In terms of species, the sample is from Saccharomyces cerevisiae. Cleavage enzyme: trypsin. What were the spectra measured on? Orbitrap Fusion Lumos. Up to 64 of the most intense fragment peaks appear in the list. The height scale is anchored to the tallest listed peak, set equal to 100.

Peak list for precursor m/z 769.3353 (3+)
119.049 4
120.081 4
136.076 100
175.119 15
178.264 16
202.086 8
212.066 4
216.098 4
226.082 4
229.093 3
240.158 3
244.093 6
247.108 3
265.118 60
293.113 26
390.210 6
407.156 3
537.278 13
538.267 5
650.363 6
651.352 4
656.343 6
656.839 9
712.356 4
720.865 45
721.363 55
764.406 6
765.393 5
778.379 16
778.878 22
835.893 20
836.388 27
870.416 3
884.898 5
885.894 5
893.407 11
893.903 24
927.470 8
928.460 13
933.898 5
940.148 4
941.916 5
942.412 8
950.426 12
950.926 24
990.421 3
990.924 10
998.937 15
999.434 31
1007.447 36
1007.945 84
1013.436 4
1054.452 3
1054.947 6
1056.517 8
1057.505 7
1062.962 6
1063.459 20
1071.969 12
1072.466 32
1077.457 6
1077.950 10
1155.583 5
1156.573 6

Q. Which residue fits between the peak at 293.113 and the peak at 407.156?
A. The peaks are 114.043 apart, matching asparagine (N) with residue mass 114.043.

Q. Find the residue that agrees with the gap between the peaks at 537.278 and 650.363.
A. The residue matching the gap of 113.085 is leucine or isoleucine (L/I), residue mass 113.084.

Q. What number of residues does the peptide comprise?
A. It contains 18 residues.

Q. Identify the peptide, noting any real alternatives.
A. YENNDDDERVEYNLFTNR
Match probability: 0.99

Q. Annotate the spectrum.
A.
ion	m/z
immonium Y	136.076
y16(2+) iso1	1007.945
a2	265.118
y11(2+) iso1	721.363
y11(2+)	720.865
y16(2+)	1007.447
y16-NH3(2+) iso1	999.434
y13(2+) iso1	836.388
b2	293.113
y15(2+) iso1	950.926
y14(2+) iso1	893.903
y12(2+) iso1	778.878
y17-NH3(2+)	1063.459
y13(2+)	835.893
y12(2+)	778.379
y16-NH3(2+)	998.937
y1	175.119
y4	537.278
y17(2+)	1071.969
y15(2+)	950.426
y14(2+)	893.407
y10(2+) iso1	656.839
y15-NH3(2+) iso1	942.412
y7	927.470
y8	1056.517
y17-H2O(2+)	1062.962
y10(2+)	656.343
y5	650.363
EN internal	244.093
y3	390.210
y6	764.406
YNLF internal	538.267
y9	1155.583
y15-NH3(2+)	941.916
y14-NH3(2+)	884.898
TN internal	216.098
y11-NH3(2+)	712.356
immonium F	120.081
EN-H2O internal	226.082
b3	407.156
NN internal	229.093

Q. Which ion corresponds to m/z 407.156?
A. The annotation at m/z 407.156 is b3, which stands for the first 3 residues (YEN), charge 1+.